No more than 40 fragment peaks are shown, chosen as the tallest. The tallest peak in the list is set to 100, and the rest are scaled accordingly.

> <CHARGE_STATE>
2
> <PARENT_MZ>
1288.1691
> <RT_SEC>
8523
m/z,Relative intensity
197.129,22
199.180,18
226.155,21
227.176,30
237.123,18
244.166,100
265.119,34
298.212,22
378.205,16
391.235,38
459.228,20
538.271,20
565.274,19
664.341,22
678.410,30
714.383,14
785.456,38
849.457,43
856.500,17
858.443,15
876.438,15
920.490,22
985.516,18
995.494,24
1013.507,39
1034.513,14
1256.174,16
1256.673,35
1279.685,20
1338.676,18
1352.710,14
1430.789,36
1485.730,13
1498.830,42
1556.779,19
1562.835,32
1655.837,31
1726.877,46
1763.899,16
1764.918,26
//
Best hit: ILAYGDAATHPLDFAVAPTLM[Oxidation]FPK
Confidence in the match: near certain, 99%
Monoisotopic mass: 2574.3192 Da | Bonds covered: 13 of 23 | From protein: Acetyl-CoA acetyltransferase homolog, mitochondrial (kat-1, Q22100) | Residues: 292-315 | Neutral mass: 2574.324 Da | Order taken from the database: Y4-T9, P11-L12, P18-L20, P23-K24
Ion assignments: 199.180 [a2+], 226.155 [y2-H2O+], 227.176 [b2+], 244.166 [y2+], 298.212 [b3+], 391.235 [y3+], 459.228 [internal PTLM[Oxidation]], 538.271 [y4+], 785.456 [y7-CH4SO+], 849.457 [y7+], 856.500 [y8-CH4SO+], 858.443 [b9-H2O+], 876.438 [b9+], 920.490 [y8+], 985.516 [a10+], 995.494 [b10-H2O+], 1013.507 [b10+], 1256.174 [p-CH4SO++], 1256.673 [p-CH4SO++ isotope], 1338.676 [b13+], 1352.710 [y12+], 1485.730 [b14+], 1498.830 [y14-CH4SO+], 1556.779 [b15+], 1562.835 [y14+], 1655.837 [b16+], 1726.877 [b17+]

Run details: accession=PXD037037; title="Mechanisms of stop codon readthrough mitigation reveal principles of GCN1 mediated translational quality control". Species listed for the study: Caenorhabditis elegans and Homo sapiens. Digestion enzyme: trypsin. MS instrument: Q Exactive HF | fragmentation: HCD.